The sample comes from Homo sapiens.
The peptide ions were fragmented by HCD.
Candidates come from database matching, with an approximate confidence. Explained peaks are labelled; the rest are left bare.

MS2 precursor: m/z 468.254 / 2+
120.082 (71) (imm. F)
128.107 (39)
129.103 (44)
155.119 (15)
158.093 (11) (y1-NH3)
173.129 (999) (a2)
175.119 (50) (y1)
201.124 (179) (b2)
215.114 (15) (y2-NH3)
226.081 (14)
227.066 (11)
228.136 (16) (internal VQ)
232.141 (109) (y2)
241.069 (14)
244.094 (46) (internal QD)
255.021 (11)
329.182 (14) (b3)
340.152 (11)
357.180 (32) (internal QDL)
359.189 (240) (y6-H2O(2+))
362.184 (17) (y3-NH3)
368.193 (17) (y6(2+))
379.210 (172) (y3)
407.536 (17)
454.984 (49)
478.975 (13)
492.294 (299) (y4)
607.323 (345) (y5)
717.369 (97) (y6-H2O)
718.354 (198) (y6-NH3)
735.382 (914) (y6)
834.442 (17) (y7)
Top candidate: TVQDLFGR
Reliability: almost certain, 99%
Modifications: none; Chemical formula: C41H66N12O13; Calculated monoisotopic mass: 934.4872 Da; Matched intensity: 94%; From protein: Stress-70 protein, mitochondrial (HSPA9, P38646); Location: 398-405; Taxon: Homo sapiens